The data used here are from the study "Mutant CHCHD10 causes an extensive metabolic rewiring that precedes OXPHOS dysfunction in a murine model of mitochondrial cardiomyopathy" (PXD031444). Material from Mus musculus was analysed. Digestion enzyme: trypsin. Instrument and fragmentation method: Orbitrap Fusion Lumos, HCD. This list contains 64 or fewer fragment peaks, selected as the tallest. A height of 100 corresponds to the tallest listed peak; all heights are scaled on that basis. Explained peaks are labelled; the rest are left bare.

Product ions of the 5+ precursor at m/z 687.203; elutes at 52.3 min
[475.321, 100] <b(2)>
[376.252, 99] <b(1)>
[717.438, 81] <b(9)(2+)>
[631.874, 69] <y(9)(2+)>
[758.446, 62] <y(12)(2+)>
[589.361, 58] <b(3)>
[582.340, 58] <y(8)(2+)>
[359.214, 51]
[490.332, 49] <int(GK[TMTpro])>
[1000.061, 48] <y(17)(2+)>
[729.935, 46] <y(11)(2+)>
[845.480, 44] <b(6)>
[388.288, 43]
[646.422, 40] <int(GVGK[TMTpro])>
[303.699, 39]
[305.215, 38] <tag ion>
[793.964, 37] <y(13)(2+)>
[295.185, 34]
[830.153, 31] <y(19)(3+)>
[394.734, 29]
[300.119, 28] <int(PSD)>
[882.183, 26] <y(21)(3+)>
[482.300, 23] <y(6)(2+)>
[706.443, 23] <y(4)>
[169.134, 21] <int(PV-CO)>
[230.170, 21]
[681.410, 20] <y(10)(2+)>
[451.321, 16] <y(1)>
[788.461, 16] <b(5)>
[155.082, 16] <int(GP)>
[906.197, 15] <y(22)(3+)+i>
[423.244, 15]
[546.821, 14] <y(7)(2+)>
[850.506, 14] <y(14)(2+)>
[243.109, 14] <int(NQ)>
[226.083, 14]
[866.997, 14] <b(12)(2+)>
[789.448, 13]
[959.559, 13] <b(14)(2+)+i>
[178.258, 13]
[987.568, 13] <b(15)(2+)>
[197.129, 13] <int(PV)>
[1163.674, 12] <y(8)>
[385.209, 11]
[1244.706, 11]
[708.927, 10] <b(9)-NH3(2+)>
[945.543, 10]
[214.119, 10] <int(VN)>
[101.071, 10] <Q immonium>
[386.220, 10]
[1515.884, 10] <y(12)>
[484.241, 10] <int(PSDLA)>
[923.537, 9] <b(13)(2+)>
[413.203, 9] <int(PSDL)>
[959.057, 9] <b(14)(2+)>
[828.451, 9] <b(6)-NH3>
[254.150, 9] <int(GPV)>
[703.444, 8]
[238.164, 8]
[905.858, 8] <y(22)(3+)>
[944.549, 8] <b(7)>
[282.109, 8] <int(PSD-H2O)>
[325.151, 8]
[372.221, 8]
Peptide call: [TMTpro]-AVNQAGVGK[TMTpro]PSDLAGPVVAETRPGTK[TMTpro]
Estimated confidence: very strong
Modifications: a TMTpro tag on the N-terminus, a TMTpro tag on K9 and a TMTpro tag on K26
Molecular formula: C132[13C]21H258N36[15N]6O45
Monoisotopic mass: 3430.9718 Da
Species: Mus musculus
Precursor neutral mass: 3430.979 Da